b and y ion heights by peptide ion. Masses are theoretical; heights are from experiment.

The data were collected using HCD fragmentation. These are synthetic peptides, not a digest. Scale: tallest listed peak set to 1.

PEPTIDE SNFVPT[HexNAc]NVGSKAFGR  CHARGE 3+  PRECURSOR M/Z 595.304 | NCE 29
{175.119, 0.01} (y1+), {202.082, 0.70} (b2+), {349.151, 1.00} (b3+), {448.219, 0.16} (b4+),
{450.246, 0.06} (y4+), {578.341, 0.05} (y5+), {668.846, 0.18} (y11++), {718.381, 0.05} (y12++),
{722.394, 0.14} (y7+), {791.915, 0.36} (y13++), {821.463, 0.05} (y8+), {935.506, 0.04} (y9+)

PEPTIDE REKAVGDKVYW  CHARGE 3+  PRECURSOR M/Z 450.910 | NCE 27
{205.097, 0.57} (y1+), {243.145, 0.17} (b4++), {286.151, 0.04} (b2+), {292.679, 0.23} (b5++),
{368.160, 0.26} (y2+), {378.704, 0.06} (b7++), {414.246, 0.23} (b3+), {433.724, 0.04} (y7++),
{442.751, 0.40} (b8++), {485.283, 0.32} (b4+), {492.285, 0.77} (b9++), {573.817, 1.00} (b10++),
{584.352, 0.06} (b5+), {641.373, 0.02} (b6+), {710.351, 0.06} (y5+), {756.400, 0.11} (b7+),
{767.372, 0.53} (y6+), {866.441, 0.09} (y7+), {884.495, 0.04} (b8+), {983.563, 0.02} (b9+)

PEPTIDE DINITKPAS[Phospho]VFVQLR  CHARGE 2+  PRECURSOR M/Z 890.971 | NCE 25
{175.119, 0.12} (y1+), {229.118, 0.03} (b2+), {288.203, 0.07} (y2+), {343.161, 0.44} (b3+),
{416.262, 0.17} (y3+), {456.245, 0.38} (b4+), {515.330, 0.10} (y4+), {557.293, 0.43} (b5+),
{612.829, 0.14} (y10++), {662.398, 0.13} (y5+), {663.352, 0.16} (y11++), {685.388, 0.09} (b6+),
{719.895, 0.11} (y12++), {761.467, 0.13} (y6+), {776.916, 0.22} (y13++), {833.458, 0.45} (y14++),
{853.478, 0.06} (b8+), {928.465, 0.08} (y7+), {1096.555, 1.00} (y9+), {1224.650, 0.12} (y10+),
{1266.613, 0.03} (b11+), {1325.698, 0.19} (y11+), {1365.681, 0.05} (b12+), {1493.740, 0.03} (b13+),
{1606.824, 0.06} (b14+)

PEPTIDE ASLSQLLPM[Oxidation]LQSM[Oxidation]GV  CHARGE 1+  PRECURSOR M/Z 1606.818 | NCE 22
{713.419, 0.04} (b7+), {894.406, 1.00} (y8+), {957.507, 0.02} (b9+), {1007.490, 0.12} (y9+),
{1070.591, 0.07} (b10+), {1120.574, 0.05} (y10+), {1198.650, 0.13} (b11+), {1248.633, 0.03} (y11+),
{1285.682, 0.03} (b12+), {1335.665, 0.03} (y12+), {1432.717, 0.07} (b13+), {1448.749, 0.02} (y13+),
{1489.739, 0.03} (b14+)

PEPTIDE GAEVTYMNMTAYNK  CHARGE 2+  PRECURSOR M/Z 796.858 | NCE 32
{129.066, 0.51} (b2+), {147.113, 0.26} (y1+), {258.108, 1.00} (b3+), {261.156, 0.38} (y2+),
{357.177, 0.16} (b4+), {424.219, 0.31} (y3+), {495.256, 0.37} (y4+), {596.304, 0.31} (y5+),
{727.344, 0.26} (y6+), {841.387, 0.38} (y7+), {972.428, 0.55} (y8+), {1135.491, 0.52} (y9+),
{1236.539, 0.71} (y10+), {1335.607, 0.13} (y11+)

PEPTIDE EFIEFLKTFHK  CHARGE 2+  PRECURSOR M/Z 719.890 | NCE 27
{147.113, 0.24} (y1+), {277.118, 1.00} (b2+), {284.172, 0.31} (y2+), {390.202, 0.33} (b3+),
{431.240, 0.11} (y3+), {460.771, 0.10} (y7++), {519.245, 0.22} (b4+), {525.293, 0.21} (y8++),
{532.288, 0.44} (y4+), {581.835, 0.76} (y9++), {646.837, 0.38} (b10++), {655.369, 0.33} (y10++),
{660.383, 0.48} (y5+), {666.313, 0.18} (b5+), {773.467, 0.55} (y6+), {779.397, 0.11} (b6+),
{920.535, 0.84} (y7+), {1008.540, 0.09} (b8+), {1049.578, 0.95} (y8+), {1155.609, 0.09} (b9+),
{1162.662, 0.43} (y9+), {1292.667, 0.25} (b10+)

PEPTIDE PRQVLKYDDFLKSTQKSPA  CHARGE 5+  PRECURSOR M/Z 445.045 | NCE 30
{127.584, 0.02} (b2++), {187.108, 1.00} (y2+), {191.614, 0.05} (b3++), {241.148, 0.09} (b4++),
{254.161, 0.27} (b2+), {274.140, 0.26} (y3+), {297.690, 0.08} (b5++), {316.174, 0.02} (y6++),
{334.191, 0.12} (b8+++), {361.737, 0.10} (b6++), {369.545, 0.02} (y10+++), {372.533, 0.16} (b9+++),
{382.220, 0.28} (b3+), {402.235, 0.20} (y4+), {423.738, 0.19} (y8++), {443.269, 0.21} (b7++),
{480.280, 0.25} (y9++), {481.288, 0.39} (b4+), {500.782, 0.48} (b8++), {530.293, 0.07} (y5+),
{530.959, 0.04} (b13+++), {553.814, 0.09} (y10++), {558.296, 0.86} (b9++), {564.642, 0.09} (b14+++),
{594.372, 0.70} (b5+), {607.328, 0.07} (b15+++), {631.341, 0.05} (y6+), {631.830, 0.30} (b10++),
{650.027, 0.05} (b16+++), {668.841, 0.03} (y12++), {688.372, 0.17} (b11++), {718.373, 0.09} (y7+),
{722.467, 0.14} (b6+), {750.372, 0.04} (y13++), {752.420, 0.04} (b12++), {846.468, 0.03} (y8+),
{1000.557, 0.03} (b8+), {1115.584, 0.03} (b9+)

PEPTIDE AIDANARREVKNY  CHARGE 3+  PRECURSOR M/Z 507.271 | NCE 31
{182.081, 0.13} (y1+), {185.128, 0.17} (b2+), {296.124, 0.04} (y2+), {300.155, 0.04} (b3+),
{499.262, 0.03} (b9++), {548.797, 0.01} (b10++), {575.310, 0.03} (y9++), {610.828, 0.36} (y10++),
{612.844, 0.23} (b11++), {668.342, 1.00} (y11++), {669.865, 0.17} (b12++)

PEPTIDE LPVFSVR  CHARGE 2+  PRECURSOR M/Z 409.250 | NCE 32
{175.119, 0.10} (y1+), {211.144, 0.11} (b2+), {274.187, 0.02} (y2+), {310.213, 0.01} (b3+),
{352.708, 0.57} (y6++), {361.219, 0.13} (y3+), {508.288, 1.00} (y4+), {607.356, 0.65} (y5+),
{704.409, 0.34} (y6+)

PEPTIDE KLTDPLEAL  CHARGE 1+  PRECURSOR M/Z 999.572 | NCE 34
{132.102, 0.06} (y1+), {203.139, 0.02} (y2+), {242.186, 0.11} (b2+), {332.182, 0.07} (y3+),
{343.234, 0.16} (b3+), {445.266, 0.02} (y4+), {458.261, 1.00} (b4+), {542.318, 0.65} (y5+),
{555.314, 0.04} (b5+), {657.345, 0.03} (y6+), {668.398, 0.21} (b6+), {797.440, 0.29} (b7+),
{868.477, 0.26} (b8+)

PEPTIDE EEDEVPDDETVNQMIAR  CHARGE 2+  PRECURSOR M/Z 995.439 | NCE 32
{175.119, 0.03} (y1+), {246.156, 0.05} (y2+), {259.092, 0.05} (b2+), {359.240, 0.03} (y3+),
{374.119, 0.09} (b3+), {490.281, 0.02} (y4+), {503.162, 0.24} (b4+), {602.230, 0.06} (b5+),
{618.339, 0.02} (y5+), {694.827, 0.17} (y12++), {732.382, 0.07} (y6+), {744.362, 0.03} (y13++),
{831.451, 0.04} (y7+), {932.498, 0.07} (y8+), {1061.541, 0.06} (y9+), {1176.568, 0.08} (y10+),
{1291.595, 0.03} (y11+), {1388.647, 1.00} (y12+), {1487.716, 0.03} (y13+)

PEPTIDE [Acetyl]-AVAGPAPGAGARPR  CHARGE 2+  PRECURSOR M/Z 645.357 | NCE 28
{175.119, 0.11} (y1+), {213.123, 0.98} (b2+), {272.172, 0.41} (y2+), {284.160, 0.88} (b3+),
{341.182, 0.87} (b4+), {391.225, 0.88} (y8++), {426.744, 0.04} (y9++), {438.235, 0.24} (b5+),
{475.270, 0.82} (y10++), {499.310, 0.02} (y4+), {503.781, 1.00} (y11++), {509.272, 0.08} (b6+),
{539.299, 0.99} (y12++), {556.331, 0.08} (y5+), {588.833, 0.35} (y13++), {627.369, 0.04} (y6+),
{684.390, 0.06} (y7+), {781.443, 0.50} (y8+), {852.480, 0.05} (y9+), {949.533, 0.22} (y10+),
{1006.554, 0.23} (y11+), {1018.543, 0.12} (b12+), {1077.591, 0.09} (y12+), {1115.596, 0.02} (b13+)